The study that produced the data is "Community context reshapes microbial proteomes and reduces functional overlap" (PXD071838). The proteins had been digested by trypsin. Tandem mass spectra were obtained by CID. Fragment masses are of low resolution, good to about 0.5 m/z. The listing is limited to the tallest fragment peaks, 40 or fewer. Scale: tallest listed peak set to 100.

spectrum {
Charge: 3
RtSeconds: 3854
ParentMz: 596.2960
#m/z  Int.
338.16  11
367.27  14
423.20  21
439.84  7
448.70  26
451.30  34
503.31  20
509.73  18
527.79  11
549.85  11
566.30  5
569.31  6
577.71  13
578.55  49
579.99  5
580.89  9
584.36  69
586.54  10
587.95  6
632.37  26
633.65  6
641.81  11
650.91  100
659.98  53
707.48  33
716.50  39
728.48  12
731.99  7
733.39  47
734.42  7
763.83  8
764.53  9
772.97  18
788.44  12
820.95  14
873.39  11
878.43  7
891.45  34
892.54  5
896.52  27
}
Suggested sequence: ELLIDSGYYTEDQLK [0.99]
Modified residues: none
Molecular formula: C80H123N17O29
Calculated monoisotopic mass: 1785.8673 Da
Error: -0.6 ppm
Intensity explained: 66%
Bond coverage: 10 of 14
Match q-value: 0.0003
From protein: Putative multiple sugar transport system substrate-binding protein (SAMN02745229_00831, A0A1M5V1I0)
Position in protein: 362-376
Measured neutral mass: 1785.866 Da
Order not fixed by the main ion series: E1-L2, S6-G7, D12-Q13, L14-K15
Fragment ions:
* 338.16 = b3-H2O
* 367.27 = y6^2
* 439.84 = y7-H2O^2
* 448.70 = y7^2
* 451.30 = b4-H2O
* 503.31 = y4
* 527.79 = b9^2
* 549.85 = y9-H2O^2
* 566.30 = b5-H2O
* 569.31 = b10-H2O^2
* 578.55 = b10^2
* 584.36 = b5
* 632.37 = y5
* 659.98 = y11^2
* 716.50 = y12^2
* 728.48 = b7
* 733.39 = y6
* 734.42 = y6 13C
* 764.53 = b13^2
* 772.97 = y13^2
* 878.43 = y7-H2O
* 891.45 = b8
* 892.54 = b8 13C
* 896.52 = y7